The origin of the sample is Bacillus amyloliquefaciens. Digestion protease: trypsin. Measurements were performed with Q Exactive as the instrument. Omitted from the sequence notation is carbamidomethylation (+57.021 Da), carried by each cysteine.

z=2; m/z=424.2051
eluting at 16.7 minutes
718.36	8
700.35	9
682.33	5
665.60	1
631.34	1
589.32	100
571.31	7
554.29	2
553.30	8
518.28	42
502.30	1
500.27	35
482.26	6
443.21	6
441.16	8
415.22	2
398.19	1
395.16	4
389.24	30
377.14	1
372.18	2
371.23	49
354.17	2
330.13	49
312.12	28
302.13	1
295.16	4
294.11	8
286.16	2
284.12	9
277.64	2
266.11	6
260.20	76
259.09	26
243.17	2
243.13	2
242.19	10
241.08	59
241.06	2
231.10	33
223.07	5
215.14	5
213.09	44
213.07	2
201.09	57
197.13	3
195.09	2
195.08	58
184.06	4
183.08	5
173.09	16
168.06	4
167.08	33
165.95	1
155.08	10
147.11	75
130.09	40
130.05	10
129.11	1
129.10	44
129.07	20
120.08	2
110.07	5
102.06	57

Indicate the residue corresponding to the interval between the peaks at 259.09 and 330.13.
That is a gap of 71.04, so it matches alanine (A) (residue mass 71.04).

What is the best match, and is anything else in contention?
EEAEELK
Probability correct: 0.99
Other possibilities: n/a

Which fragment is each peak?
589.32 (y5), 260.20 (y2), 147.11 (y1), 241.08 (b2-H2O), 102.06 (a1), 201.09 (internal EA), 330.13 (b3), 371.23 (y3-H2O), 129.10 (y1-H2O), 518.28 (y4), 130.09 (y1-NH3), 500.27 (y4-H2O), 231.10 (a2), 389.24 (y3), 312.12 (b3-H2O), 259.09 (b2), 173.09 (internal EA-CO), 242.19 (y2-H2O), 700.35 (y6-H2O), 441.16 (b4-H2O), 718.36 (y6), 571.31 (y5-H2O), 443.21 (internal AEEL), 215.14 (internal EL-CO), 183.08 (internal EA-H2O), 295.16 (y5²⁺), 243.13 (internal EL), 243.17 (y2-NH3), 286.16 (y5-H2O²⁺), 302.13 (a3)

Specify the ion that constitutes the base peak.
m/z 589.32 is assigned as y5, that is, the last 5 residues (AEELK), charge 1+.

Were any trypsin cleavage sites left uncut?
None were missed.

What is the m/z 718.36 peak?
The peak at m/z 718.36 comes from y6, that is, the last 6 residues (EAEELK), charge 1+.